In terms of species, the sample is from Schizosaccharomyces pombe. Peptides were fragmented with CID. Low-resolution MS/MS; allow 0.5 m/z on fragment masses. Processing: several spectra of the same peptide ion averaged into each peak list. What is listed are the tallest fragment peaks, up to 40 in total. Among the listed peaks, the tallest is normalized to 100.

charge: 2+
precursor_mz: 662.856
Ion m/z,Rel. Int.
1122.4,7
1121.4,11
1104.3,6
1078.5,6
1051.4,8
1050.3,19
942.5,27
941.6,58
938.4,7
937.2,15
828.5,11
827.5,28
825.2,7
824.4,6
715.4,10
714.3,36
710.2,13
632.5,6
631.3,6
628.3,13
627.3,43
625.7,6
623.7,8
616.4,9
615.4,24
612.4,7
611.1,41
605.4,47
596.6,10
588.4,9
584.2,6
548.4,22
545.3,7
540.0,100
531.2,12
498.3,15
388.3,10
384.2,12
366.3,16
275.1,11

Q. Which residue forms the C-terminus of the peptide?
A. It is lysine (K).

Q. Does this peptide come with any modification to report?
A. No, nothing to report.

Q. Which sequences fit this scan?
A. DMHNLVNILAGK, very strong

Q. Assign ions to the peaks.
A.
y3	275.1
y4	388.3
y6	615.4
y7	714.3
y8	827.5
y9	941.6
y10	1078.5
y10++	540.0
y11++	605.4
b3	384.2
b4	498.3
b5	611.1
b6	710.2
b7	824.4
b8	937.2
b9	1050.3
b10	1121.4
b10-NH3	1104.3
y6 isotope	616.4
y7 isotope	715.4
y8 isotope	828.5
y9 isotope	942.5
b9 isotope	1051.4
b10 isotope	1122.4